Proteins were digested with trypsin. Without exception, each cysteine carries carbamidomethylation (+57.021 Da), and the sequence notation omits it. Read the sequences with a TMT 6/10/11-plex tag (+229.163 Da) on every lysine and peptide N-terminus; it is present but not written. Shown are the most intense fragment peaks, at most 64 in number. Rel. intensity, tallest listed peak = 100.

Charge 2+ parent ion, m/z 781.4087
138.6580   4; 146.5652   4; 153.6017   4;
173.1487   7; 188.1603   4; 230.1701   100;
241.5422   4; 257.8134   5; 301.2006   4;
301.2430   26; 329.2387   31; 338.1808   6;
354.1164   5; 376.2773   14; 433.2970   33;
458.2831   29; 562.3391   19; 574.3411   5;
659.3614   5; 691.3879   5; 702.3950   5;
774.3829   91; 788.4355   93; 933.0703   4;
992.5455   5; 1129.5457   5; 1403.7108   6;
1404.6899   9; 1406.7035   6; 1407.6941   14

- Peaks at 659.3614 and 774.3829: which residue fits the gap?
  gap=115.0215; residue=aspartate (D); residue mass=115.0269

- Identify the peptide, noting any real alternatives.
  VEGSGDPEEGK
Est. probability: 99%

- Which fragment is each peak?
  376.2773 y1+, 433.2970 y2+, 562.3391 y3+, 691.3879 y4+, 788.4355 y5+, 329.2387 b1+, 458.2831 b2+, 659.3614 b5+, 774.3829 b6+, 301.2430 a1+, 230.1701 intact tag

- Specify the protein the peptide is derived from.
  Non-receptor tyrosine-protein kinase TYK2 (TYK2, P29597), residues 610 to 620.

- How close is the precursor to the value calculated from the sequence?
  Error in ppm: -0.6 (calculated m/z 781.4091).